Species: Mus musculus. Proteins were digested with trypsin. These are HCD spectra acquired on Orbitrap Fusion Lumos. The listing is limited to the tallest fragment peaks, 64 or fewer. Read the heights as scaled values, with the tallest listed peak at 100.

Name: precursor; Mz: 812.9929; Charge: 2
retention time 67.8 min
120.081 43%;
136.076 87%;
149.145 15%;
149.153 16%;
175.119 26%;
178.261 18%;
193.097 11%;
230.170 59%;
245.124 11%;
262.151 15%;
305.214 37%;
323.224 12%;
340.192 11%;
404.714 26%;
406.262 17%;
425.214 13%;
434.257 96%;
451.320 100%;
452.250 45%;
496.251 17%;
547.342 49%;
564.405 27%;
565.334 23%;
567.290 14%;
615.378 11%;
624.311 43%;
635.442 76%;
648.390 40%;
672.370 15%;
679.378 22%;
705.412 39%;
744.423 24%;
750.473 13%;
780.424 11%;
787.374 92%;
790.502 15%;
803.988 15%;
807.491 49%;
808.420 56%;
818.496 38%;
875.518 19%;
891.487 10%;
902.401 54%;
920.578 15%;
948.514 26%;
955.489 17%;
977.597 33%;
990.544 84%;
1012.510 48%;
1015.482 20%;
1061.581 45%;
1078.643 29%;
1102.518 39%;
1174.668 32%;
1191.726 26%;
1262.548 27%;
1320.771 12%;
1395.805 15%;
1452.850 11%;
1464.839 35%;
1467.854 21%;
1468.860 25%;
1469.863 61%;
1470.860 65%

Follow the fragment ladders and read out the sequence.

At charge 2+, a precursor m/z of 812.9929 gives a neutral mass of 1623.971 Da.

y ladder (C-terminus first), start = water + proton (19.018):
y1 451.320: +432.302 = K(+304.21)
y2 564.405: +113.085 = L/I
y3 635.442: +71.037 = A
y4 750.473: +115.031 = maybe D
y5 807.491: +57.018 = G
y6 920.578: +113.087 = L/I
y7 977.597: +57.019 = G
y8 1078.643: +101.046 = T
y9 1191.726: +113.083 = L/I
Subtract the last y ion from the whole peptide (MH+): 433.25 = E with the terminal +304.21

From a start of one proton (1.007), the b ions read from the N-terminal end:
b1 434.257: +433.250 = E with the terminal +304.21
b2 547.342: +113.085 = L/I
b3 648.390: +101.048 = T
b4 705.412: +57.022 = G
b5 818.496: +113.084 = L/I
b6 875.518: +57.022 = G
b7 990.544: +115.026 = maybe D
b8 1061.581: +71.037 = A
b9 1174.668: +113.087 = L/I
Last b -> MH+ - H2O (whole peptide): 432.30 = K(+304.21)

These singly charged ions give only part of the sequence: (+304.21)-ELTGLG<gap 115.026>ALK(+304.21). Mass does not tell L from I, so L stands for either.

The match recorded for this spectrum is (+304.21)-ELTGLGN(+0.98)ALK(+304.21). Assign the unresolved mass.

Gap 115.026 -> N(+0.98) (115.027)
Total: 1623.969 Da calculated, 1623.971 Da from the precursor.

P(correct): 99%
Peak labels:
whole tag: 305.214
a(1): 406.262
b(1): 434.257
y(1): 451.320
b(2): 547.342
y(2): 564.405
y(3): 635.442
b(3): 648.390
b(4): 705.412
y(4): 750.473
a(5): 790.502
precursor-H2O^2: 803.988
y(5): 807.491
b(5): 818.496
b(6): 875.518
y(6): 920.578
y(7): 977.597
b(7): 990.544
b(8): 1061.581
y(8): 1078.643
b(9): 1174.668
y(9): 1191.726